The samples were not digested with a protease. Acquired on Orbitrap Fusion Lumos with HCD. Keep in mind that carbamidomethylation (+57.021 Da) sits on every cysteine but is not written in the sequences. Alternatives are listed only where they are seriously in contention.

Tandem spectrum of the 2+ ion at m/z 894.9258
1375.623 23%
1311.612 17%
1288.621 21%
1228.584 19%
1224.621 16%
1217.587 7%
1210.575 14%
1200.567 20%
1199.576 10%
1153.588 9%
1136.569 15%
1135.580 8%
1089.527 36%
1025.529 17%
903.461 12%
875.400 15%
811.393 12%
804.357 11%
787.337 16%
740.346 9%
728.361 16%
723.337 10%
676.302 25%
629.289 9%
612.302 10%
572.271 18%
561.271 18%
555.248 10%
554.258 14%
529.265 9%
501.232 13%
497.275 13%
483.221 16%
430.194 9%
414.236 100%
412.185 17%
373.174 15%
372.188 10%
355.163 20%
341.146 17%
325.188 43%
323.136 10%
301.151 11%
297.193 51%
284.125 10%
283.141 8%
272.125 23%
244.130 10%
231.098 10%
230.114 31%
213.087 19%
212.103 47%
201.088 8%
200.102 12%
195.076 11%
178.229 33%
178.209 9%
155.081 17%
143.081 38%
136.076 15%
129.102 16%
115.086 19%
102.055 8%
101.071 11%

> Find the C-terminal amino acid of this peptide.
Alanine, symbol A.

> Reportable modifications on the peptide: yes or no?
Yes. To report: oxidation on M13.

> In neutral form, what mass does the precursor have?
First m/z − 1.00728, then × 2: 1787.837 Da.

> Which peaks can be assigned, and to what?
101.071 Imm-Q, 102.055 Imm-E, 115.086 a_2+, 143.081 b_2+, 155.081 int PG, 200.102 int QA, 201.088 int AE, 212.103 int PGG, 213.087 int ET-H2O, 230.114 int TQ, 231.098 int ET, 244.130 a_3+, 272.125 b_3+, 283.141 int TQA-H2O, 301.151 int TQA, 325.188 int PGGL, 355.163 b_4-H2O+, 373.174 b_4+, 414.236 y_5+, 430.194 int AETQ, 483.221 b_5-H2O+, 497.275 y_6-CH4SO+, 501.232 b_5+, 554.258 b_6-H2O+, 555.248 b_6-NH3+, 561.271 y_6+, 572.271 b_6+, 903.461 y_9+, 1025.529 y_11-CH4SO+, 1089.527 y_11+, 1153.588 y_12-CH4SO+, 1199.576 y_12-H2O+, 1200.567 y_12-NH3+, 1210.575 b_12-H2O+, 1217.587 y_12+, 1224.621 y_13-CH4SO+, 1228.584 b_12+, 1288.621 y_13+, 1311.612 b_13-CH4SO+, 1375.623 b_13+

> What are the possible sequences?
* AAETQAQGEDKVM[Oxidation]PGGLA, probability 0.99